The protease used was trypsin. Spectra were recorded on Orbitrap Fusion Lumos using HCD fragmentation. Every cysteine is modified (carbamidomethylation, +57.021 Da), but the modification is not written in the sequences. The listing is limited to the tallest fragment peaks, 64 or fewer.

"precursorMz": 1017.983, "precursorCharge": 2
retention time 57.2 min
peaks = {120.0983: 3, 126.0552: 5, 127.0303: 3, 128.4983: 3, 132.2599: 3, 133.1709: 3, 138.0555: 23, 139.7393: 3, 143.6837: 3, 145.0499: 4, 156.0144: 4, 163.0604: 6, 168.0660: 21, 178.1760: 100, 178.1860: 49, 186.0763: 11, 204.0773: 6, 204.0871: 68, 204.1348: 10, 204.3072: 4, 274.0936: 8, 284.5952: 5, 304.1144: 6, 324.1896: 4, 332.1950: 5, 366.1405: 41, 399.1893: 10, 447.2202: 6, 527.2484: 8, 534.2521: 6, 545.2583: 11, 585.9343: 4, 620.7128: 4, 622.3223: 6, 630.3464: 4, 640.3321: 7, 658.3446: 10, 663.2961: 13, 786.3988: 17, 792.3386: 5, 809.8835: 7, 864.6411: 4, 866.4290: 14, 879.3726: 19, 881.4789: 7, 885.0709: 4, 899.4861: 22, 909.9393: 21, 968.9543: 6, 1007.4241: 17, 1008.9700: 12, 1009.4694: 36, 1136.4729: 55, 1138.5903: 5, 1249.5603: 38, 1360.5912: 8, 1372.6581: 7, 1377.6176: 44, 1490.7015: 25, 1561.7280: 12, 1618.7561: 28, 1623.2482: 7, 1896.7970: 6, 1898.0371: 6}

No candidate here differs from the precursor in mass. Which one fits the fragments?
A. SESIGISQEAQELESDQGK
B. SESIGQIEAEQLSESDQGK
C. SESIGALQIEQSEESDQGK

Answer: C (SESIGALQIEQSEESDQGK). Matches among the b and y ions: 12 for A, 12 for B and 23 for C.

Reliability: 0.99
Peak identities:
y10	1136.4729
y12	1377.6176
y11	1249.5603
prec-NH3^2	1009.4694
y15	1618.7561
y13	1490.7015
b9	899.4861
y17^2	909.9393
y8	879.3726
b8	786.3988
y9	1007.4241
y16^2	866.4290
y6	663.2961
prec-H2O^2	1008.9700
y14	1561.7280
b6	545.2583
b7	658.3446
y2	204.1348
b4-H2O	399.1893
y12-NH3	1360.5912
b6-H2O	527.2484
b7-H2O	640.3321
b9-H2O	881.4789
b13	1372.6581
y15^2	809.8835
b3	304.1144
y5	534.2521
y4	447.2202
y7	792.3386
y3	332.1950
a7	630.3464